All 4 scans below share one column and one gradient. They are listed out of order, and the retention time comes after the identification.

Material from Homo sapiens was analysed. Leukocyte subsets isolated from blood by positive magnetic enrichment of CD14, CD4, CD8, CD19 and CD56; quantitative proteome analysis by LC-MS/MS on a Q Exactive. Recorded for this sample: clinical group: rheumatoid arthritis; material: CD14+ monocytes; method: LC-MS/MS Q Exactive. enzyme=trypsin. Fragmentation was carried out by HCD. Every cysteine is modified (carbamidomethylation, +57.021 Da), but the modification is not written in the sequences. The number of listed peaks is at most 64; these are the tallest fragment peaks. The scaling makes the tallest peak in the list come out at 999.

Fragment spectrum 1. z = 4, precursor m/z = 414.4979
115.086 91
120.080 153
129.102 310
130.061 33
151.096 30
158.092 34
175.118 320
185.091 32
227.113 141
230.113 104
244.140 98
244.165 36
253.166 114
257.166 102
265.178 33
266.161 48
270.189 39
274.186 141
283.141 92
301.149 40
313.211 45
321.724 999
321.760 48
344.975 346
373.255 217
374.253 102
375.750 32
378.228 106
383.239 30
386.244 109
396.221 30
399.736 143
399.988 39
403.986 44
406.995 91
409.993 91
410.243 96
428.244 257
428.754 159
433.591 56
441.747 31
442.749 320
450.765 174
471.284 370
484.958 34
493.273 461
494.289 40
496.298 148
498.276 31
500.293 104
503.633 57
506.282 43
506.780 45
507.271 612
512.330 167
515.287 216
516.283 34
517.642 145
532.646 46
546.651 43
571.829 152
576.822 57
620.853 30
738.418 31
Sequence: SRLRIEEEIRVVR - 99%
Matched peaks: y1-NH3 at 158.092, y1 at 175.118, b2-NH3 at 227.113, b2 at 244.140, b4^2 at 257.166, y4^2 at 265.178, y2 at 274.186, y5-NH3^2 at 313.211, y5^2 at 321.724, y3 at 373.255, b6^2 at 378.228, y6^2 at 386.244, precursor-H2O^4 at 409.993, precursor-NH3^4 at 410.243, b10^3 at 428.244, y10^3 at 433.591, b7^2 at 442.749, y7^2 at 450.765, y11^3 at 471.284, b12^3 at 494.289, b4-NH3 at 496.298, y8-H2O^2 at 506.282, y8-H2O^2 iso1 at 506.780, b8^2 at 507.271, y4-NH3 at 512.330, y8^2 at 515.287, y9^2 at 571.829, b6-NH3 at 738.418
RT: 29.9 min

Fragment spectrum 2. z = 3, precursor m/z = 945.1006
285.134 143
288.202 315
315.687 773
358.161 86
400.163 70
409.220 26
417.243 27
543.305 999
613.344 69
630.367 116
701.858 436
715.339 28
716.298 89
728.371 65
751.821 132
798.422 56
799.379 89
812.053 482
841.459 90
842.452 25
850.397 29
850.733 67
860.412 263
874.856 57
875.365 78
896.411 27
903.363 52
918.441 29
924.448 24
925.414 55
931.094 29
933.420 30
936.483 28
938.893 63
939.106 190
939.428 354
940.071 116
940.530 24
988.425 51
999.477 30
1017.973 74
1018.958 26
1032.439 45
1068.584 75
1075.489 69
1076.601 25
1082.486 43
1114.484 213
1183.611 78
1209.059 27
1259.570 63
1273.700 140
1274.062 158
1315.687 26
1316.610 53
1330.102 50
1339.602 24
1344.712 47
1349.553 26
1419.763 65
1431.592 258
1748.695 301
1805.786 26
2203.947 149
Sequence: FHDKRDAEDAMDAMDGAVLDGRELR - 99%
Matched peaks: b2 at 285.134, y2 at 288.202, y5^2 at 315.687, b3 at 400.163, y3 at 417.243, y10^2 at 543.305, y5-NH3 at 613.344, y5 at 630.367, y13^2 at 701.858, b12^2 at 716.298, y6-NH3 at 728.371, b13^2 at 751.821, b6 at 799.379, y22^3 at 812.053, y7-NH3 at 841.459, y23^3 at 850.397, y23^3 iso1 at 850.733, y16^2 at 860.412, b15^2 at 874.856, b15^2 iso1 at 875.365, b16^2 at 903.363, b17^2 at 938.893, precursor-H2O^3 at 939.106, precursor-NH3^3 at 939.428, y8-NH3 at 940.530, b18^2 at 988.425, b8 at 999.477, y19^2 at 1017.973, y10-NH3 at 1068.584, y20^2 at 1075.489, b9 at 1114.484, y11-NH3 at 1183.611, y22-NH3^2 at 1209.059, b24^2 at 1330.102, b12 at 1431.592, b15 at 1748.695, b20 at 2203.947
RT: 50.4 min

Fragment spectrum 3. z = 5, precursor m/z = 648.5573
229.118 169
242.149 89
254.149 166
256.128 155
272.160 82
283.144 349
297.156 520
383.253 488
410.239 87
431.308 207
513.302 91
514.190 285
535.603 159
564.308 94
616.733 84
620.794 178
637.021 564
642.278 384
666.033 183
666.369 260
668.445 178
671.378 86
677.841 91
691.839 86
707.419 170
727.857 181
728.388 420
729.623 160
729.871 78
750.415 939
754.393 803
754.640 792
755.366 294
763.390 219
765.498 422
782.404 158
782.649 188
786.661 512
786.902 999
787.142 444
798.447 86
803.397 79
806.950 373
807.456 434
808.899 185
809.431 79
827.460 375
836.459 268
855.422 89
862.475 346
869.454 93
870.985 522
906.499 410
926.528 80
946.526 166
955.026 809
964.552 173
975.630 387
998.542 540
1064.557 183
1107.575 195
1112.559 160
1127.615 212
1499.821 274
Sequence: ISALQSAGVVVSMSPAQLGTTIYKEFEKRK - 99%
Matched peaks: internal LQ at 242.149, b3-H2O at 254.149, internal SPA at 256.128, b3 at 272.160, internal PAQ at 297.156, internal PAQL at 410.239, y3 at 431.308, b5 at 513.302, y8^2 at 564.308, y16^3 at 637.021, y17^3 at 666.033, y17^3 iso1 at 666.369, b7 at 671.378, y5 at 707.419, b8 at 728.388, y12^2 at 750.415, y13-NH3^2 at 798.447, y13^2 at 806.950, y13^2 iso1 at 807.456, b9 at 827.460, y6 at 836.459, y14-NH3^2 at 862.475, y14^2 at 870.985, y15^2 at 906.499, b10 at 926.528, y16-NH3^2 at 946.526, y16^2 at 955.026, y7 at 964.552, y17^2 at 998.542, y19^2 at 1107.575, y8 at 1127.615, y12 at 1499.821
RT: 85.1 min

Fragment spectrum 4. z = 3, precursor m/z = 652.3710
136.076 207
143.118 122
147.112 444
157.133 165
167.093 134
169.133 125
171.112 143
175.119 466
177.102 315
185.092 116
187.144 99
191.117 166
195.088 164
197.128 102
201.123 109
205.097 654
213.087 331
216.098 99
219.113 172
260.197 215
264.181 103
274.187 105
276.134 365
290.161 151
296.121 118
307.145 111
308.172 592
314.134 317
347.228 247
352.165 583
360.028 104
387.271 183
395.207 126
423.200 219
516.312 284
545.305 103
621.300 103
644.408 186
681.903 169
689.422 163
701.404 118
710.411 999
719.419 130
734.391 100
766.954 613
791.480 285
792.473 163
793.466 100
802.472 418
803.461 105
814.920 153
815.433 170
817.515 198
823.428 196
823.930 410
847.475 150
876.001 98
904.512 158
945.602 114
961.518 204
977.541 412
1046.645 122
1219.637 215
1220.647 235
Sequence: FGFAIGSQTTKKASAISIK - 99%
Matched peaks: y1 at 147.112, a2 at 177.102, internal FA-CO at 191.117, internal IS at 201.123, b2 at 205.097, internal SQ at 216.098, internal FA at 219.113, y2 at 260.197, internal GFA at 276.134, y3 at 347.228, b3 at 352.165, a4 at 395.207, b4 at 423.200, y13^2 at 681.903, y7 at 689.422, y14-H2O^2 at 701.404, y14^2 at 710.411, y15^2 at 766.954, y16-H2O^2 at 793.466, y16^2 at 802.472, y8 at 817.515, y17^2 at 876.001, y18^2 at 904.512, y9 at 945.602, y10 at 1046.645
Likely also present: LGHPDTLNQGEFKELVR, charge 3, m/z 651.68; its peaks: b2 at 171.112, y1 at 175.119, y2 at 274.187, b3 at 308.172, y3 at 387.271, y4 at 516.312, b6 at 621.300, y5 at 644.408, y6 at 791.480, y8 at 977.541, y10 at 1219.637
RT: 42.3 min